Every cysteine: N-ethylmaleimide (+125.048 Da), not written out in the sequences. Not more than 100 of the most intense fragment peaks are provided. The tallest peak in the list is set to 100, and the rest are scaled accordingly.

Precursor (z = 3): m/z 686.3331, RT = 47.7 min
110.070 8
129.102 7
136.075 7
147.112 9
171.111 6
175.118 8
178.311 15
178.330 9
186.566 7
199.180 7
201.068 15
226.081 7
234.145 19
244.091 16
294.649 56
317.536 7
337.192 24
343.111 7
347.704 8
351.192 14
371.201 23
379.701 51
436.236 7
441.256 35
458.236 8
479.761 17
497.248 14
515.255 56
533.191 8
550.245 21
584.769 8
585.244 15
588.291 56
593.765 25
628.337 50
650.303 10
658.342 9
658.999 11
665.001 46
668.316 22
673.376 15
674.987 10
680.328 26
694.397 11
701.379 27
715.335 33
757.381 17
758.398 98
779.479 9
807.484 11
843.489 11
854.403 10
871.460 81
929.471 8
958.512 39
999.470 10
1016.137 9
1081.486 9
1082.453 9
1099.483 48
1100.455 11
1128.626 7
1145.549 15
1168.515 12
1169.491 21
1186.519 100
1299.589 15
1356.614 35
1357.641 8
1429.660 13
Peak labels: 147.112: y1 +K | 234.145: y2 +S | 371.201: y3 +H | 458.236: y4 +S | 515.255: y5 +G | 628.337: y6 +L | 757.381: y7 +E | 1099.483: y9 +CN | 550.245: y9++ | 1186.519: y10 +S | 593.765: y10++ | 1299.589: y11 +L | 650.303: y11++ | 1356.614: y12 +G | 441.256: b4 | 588.291: b5 +M(ox) | 294.649: b5++ | 701.379: b6 +I | 351.192: b6++ | 758.398: b7 +G | 379.701: b7++ | 958.512: b9 +LS | 479.761: b9++ | 1429.660: b12 +CNE | 715.335: b12++ | 129.102: y1-H2O | 497.248: y5-H2O | 854.403: y8-NH3 | 1081.486: y9-H2O | 1082.453: y9-NH3 | 1168.515: y10-H2O | 1169.491: y10-NH3 | 585.244: y10-NH3++ | 694.397: b7-CH4SO | 807.484: b8-CH4SO | 673.376: a6 | 665.001: prec-CH4SO+++ | 680.328: prec-H2O+++ | 171.111: int. IG | 226.081: int. NE-H2O | 244.091: int. NE | 110.070: immonium H
Proposed peptide: RGVQM(ox)IGLSCNELGSHSK [0.99]
Molecular formula: C84H141N27O29S2
Calculated monoisotopic mass: 2055.9830 Da
Share of listed intensity explained: 76%
Bond coverage: 13 of 17
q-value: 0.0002
Observed mass: 2055.977 Da

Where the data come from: The study's record names Yarrowia lipolytica and Rhodotorula toruloides. Conditions of this sample: strain: IFO0880; material: cells; method: label-free data-dependent acquisition, Orbitrap Fusion Lumos. Digestion enzyme: trypsin. Acquired with HCD fragmentation.